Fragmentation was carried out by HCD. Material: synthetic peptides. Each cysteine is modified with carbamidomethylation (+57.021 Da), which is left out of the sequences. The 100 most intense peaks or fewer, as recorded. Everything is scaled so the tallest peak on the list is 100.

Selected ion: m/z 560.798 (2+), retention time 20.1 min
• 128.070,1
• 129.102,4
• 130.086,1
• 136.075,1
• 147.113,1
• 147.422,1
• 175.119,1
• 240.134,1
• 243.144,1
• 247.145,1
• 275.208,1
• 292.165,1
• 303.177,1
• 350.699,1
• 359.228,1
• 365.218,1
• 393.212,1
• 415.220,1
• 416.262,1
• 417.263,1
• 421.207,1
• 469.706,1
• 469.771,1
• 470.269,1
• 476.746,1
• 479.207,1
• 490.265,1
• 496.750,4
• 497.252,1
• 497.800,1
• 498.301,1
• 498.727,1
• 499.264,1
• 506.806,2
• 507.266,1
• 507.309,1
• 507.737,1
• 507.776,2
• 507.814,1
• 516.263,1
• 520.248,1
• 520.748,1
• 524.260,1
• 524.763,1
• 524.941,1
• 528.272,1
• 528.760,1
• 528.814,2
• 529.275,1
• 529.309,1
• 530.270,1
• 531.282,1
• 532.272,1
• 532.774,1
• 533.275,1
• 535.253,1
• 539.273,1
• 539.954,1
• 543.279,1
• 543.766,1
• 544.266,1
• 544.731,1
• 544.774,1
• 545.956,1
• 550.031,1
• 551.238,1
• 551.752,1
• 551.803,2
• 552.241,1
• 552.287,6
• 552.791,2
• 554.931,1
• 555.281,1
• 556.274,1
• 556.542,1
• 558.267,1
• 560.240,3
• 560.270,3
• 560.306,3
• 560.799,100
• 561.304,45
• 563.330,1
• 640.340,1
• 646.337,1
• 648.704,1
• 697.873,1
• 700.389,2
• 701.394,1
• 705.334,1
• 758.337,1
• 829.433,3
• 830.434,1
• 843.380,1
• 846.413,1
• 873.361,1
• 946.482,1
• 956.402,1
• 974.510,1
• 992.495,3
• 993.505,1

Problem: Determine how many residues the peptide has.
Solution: Residue count: 8.

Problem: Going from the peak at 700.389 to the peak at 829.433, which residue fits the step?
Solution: Gap: 129.044 | Match: glutamate (E) | Residue mass: 129.043

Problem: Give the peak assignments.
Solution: 175.119 [y1 +R] | 303.177 [y2 +Q] | 416.262 [y3 +L] | 563.330 [y4 +F] | 700.389 [y5 +H] | 350.699 [y5++] | 829.433 [y6 +E] | 415.220 [y6++] | 992.495 [y7 +Y] | 496.750 [y7++] | 292.165 [b2 +KY] | 421.207 [b3 +E] | 558.267 [b4 +H] | 705.334 [b5 +F] | 946.482 [b7 +LQ] | 393.212 [a3] | 530.270 [a4] | 552.287 [parent-NH3++] | 560.799 [parent++] | 136.075 [imm(Y)] | 417.263 [y3 isotope] | 497.252 [y7++ isotope] | 552.791 [parent-NH3++ isotope] | 561.304 [parent++ isotope] | 701.394 [y5 isotope] | 830.434 [y6 isotope] | 993.505 [y7 isotope]

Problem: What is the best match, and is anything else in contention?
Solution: KYEHFLQR (99%)